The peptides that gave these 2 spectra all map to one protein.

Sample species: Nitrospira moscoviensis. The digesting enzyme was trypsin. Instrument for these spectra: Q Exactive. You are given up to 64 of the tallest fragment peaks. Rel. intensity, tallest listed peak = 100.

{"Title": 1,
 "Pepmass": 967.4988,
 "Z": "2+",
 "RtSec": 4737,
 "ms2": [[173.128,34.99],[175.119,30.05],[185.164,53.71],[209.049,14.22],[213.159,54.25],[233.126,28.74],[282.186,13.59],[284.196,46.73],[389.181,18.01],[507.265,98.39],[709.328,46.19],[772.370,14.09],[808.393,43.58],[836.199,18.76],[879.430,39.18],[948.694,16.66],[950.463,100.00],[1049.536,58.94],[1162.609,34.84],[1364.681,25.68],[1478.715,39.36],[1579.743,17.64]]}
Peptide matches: {"VIAATNSDLVAAVSDGQFR": "99%"}
Peak labels: {"y1": 175.12, "y4": 507.27, "y6": 709.33, "y7": 808.39, "y8": 879.43, "y9": 950.46, "y10": 1049.54, "y11": 1162.61, "y13": 1364.68, "y14": 1478.72, "y15": 1579.74, "b2": 213.16, "b3": 284.20, "b8": 772.37, "a2": 185.16}

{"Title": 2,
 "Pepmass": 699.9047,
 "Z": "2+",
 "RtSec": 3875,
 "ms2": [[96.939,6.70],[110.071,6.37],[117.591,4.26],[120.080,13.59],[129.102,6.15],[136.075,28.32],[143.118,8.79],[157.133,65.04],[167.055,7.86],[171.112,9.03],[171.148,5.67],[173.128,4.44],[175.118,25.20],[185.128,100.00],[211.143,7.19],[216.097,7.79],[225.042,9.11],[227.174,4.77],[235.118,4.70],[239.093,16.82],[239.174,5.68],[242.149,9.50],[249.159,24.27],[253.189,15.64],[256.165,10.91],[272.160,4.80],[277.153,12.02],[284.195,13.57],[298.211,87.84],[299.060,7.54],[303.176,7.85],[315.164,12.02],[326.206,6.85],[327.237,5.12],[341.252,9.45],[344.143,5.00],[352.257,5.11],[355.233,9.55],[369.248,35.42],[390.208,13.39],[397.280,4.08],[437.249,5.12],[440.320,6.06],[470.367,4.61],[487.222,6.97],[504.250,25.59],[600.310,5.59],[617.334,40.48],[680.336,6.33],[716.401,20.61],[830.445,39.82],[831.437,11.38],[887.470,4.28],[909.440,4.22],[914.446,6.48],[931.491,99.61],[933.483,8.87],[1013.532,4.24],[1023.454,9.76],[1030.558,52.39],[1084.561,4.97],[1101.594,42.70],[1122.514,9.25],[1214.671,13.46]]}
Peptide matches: {"ALLAVTNVLNSQR": "99%"}
Peak labels: {"y1": 175.12, "y2": 303.18, "y3": 390.21, "y4": 504.25, "y5": 617.33, "y6": 716.40, "y7": 830.45, "y8": 931.49, "y9": 1030.56, "y10": 1101.59, "y11": 1214.67, "b2": 185.13, "b3": 298.21, "b4": 369.25, "y4-NH3": 487.22, "y5-NH3": 600.31, "y9-NH3": 1013.53, "y10-NH3": 1084.56, "a2": 157.13, "a4": 341.25, "int. AV-CO": 143.12, "int. AV": 171.11, "int. TN": 216.10, "int. LL": 227.17, "int. AVT": 272.16, "int. LAV": 284.20, "int. VTN": 315.16, "int. LLAV": 397.28}

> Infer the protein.
Nif-specific regulatory protein NifA (nifA, A0A0K2GIZ6).

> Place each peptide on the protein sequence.
ALLAVTNVLNSQR (10-22), VIAATNSDLVAAVSDGQFR (334-352).

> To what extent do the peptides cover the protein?
32 of 508 residues (6%).